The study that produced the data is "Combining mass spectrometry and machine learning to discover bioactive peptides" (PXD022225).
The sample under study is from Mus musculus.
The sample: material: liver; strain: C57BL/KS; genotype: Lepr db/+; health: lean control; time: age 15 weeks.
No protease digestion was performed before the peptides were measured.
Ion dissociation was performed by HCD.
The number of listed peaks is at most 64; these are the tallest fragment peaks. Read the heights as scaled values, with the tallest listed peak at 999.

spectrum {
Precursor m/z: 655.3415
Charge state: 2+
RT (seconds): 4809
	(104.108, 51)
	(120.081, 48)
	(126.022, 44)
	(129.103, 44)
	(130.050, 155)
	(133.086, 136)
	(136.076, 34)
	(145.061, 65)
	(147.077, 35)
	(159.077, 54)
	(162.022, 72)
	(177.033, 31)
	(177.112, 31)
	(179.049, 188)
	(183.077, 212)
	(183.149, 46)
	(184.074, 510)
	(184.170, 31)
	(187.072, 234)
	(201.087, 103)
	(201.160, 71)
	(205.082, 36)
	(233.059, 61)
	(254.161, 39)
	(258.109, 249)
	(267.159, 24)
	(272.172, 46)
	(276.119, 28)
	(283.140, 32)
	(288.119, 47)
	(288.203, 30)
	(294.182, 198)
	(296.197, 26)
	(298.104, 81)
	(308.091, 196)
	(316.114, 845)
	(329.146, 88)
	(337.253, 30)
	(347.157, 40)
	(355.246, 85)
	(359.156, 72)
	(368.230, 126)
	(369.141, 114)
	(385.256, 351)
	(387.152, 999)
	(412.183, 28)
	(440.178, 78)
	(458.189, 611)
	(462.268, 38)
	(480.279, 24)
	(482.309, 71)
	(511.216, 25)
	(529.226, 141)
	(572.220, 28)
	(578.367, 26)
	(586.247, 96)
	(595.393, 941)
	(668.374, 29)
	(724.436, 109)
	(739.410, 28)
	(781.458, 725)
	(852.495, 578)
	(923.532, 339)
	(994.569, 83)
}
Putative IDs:
- [Acetyl]-SADAAAGEPLPRL (almost certain)
Theoretical neutral mass: 1308.6674 Da
Precursor mass error: +0.8 ppm
Matched intensity: 76%
Cleavages seen: 10 of 12
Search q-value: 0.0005
Precursor neutral mass: 1308.668 Da
Order not fixed by the main ion series: P9-L10, R12-L13
What each peak is:
288.20: y2
385.26: y3
595.39: y5
724.44: y6
781.46: y7
852.50: y8
923.53: y9
462.27: y9++
994.57: y10
130.05: b1
201.09: b2
316.11: b3
387.15: b4
458.19: b5
529.23: b6
586.25: b7
368.23: y3-NH3
578.37: y5-NH3
183.08: b2-H2O
298.10: b3-H2O
369.14: b4-H2O
440.18: b5-H2O
511.22: b6-H2O
288.12: a3
359.16: a4
159.08: int AD-CO
187.07: int AD
254.16: int PR
258.11: int ADA
329.15: int ADAA